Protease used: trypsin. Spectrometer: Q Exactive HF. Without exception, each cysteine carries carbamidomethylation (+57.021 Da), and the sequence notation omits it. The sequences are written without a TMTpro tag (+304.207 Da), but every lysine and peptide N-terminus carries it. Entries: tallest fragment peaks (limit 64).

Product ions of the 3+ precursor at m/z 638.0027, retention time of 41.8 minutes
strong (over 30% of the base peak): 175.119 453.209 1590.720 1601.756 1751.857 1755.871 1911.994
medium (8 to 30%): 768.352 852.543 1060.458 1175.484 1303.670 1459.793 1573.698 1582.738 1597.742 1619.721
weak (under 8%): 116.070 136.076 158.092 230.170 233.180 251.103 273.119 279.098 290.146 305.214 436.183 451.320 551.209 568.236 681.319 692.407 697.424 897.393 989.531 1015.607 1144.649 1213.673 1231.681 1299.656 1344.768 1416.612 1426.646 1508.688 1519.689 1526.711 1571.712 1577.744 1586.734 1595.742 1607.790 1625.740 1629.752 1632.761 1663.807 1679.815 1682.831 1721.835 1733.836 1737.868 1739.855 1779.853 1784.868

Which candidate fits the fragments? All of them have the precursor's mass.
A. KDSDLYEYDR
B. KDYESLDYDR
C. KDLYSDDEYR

B - KDYESLDYDR. Looking at matched b and y ions, we get 8 for A, 16 for B and 5 for C.

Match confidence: 99%
Labelled peaks: {"1911.99": "p", "453.21": "y3", "175.12": "y1", "1060.46": "y8", "1459.79": "b7", "768.35": "y6", "852.54": "b2", "1175.48": "y9", "1737.87": "b9", "1231.68": "b5", "1144.65": "b4", "136.08": "imm. Y", "305.21": "whole tag", "273.12": "y2-NH3", "897.39": "y7", "158.09": "y1-NH3", "568.24": "y4", "1344.77": "b6", "1015.61": "b3", "1213.67": "b5-H2O", "436.18": "y3-NH3", "681.32": "y5", "551.21": "y4-NH3", "290.15": "y2"}